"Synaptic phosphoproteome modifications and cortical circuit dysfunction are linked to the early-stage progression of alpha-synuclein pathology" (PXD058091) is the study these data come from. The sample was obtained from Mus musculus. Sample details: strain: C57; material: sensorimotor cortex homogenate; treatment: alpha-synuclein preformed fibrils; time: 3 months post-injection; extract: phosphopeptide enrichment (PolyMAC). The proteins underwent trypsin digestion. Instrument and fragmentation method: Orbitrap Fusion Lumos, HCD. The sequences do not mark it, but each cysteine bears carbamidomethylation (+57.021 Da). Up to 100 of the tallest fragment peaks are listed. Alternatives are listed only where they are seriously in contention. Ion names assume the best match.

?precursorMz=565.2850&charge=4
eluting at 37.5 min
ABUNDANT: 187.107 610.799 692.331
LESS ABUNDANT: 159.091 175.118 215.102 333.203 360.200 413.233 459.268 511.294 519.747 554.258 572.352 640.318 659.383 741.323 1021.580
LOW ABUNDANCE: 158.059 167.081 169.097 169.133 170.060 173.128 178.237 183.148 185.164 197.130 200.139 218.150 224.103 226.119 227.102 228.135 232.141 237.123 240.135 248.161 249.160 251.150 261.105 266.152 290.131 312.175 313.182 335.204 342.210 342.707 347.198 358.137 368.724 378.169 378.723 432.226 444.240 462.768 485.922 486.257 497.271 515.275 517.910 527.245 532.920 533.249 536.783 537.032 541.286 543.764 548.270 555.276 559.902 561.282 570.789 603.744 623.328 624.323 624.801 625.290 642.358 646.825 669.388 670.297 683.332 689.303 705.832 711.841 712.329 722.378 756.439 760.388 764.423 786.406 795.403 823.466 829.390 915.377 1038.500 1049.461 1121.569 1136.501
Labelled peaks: {"y1 +R": 175.118, "y2 +G": 232.141, "y3 +Q": 360.200, "y4 +V": 459.268, "y5 +L": 572.352, "y6 +S": 659.383, "y7 +P": 756.439, "y7 2+": 378.723, "b4": 515.275, "y6-NH3": 642.358, "y8-H3PO4 2+": 413.233, "y9-H3PO4 2+": 462.768, "y10-H3PO4": 1021.580, "y10-H3PO4 2+": 511.294, "b2-H2O": 240.135, "b4-H2O": 497.271, "b6-H2O 2+": 347.198, "b7-H2O": 764.423, "b10-H2O": 1121.569, "b10-H2O 2+": 561.282, "internal-NQD": 358.137, "internal-PVANQD": 625.290}
Match: EKKEPVANQDPVS[Phospho]PSLVQGR
Certainty: 99%
Error: +0.2 ppm; Intensity explained: 22%; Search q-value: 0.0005; From protein: Muscarinic acetylcholine receptor M2 (Chrm2, Q9ERZ4); Protein's organism: Mus musculus; Measured neutral mass: 2257.111 Da; Stretches of unproven order: E1-E4, P5-S13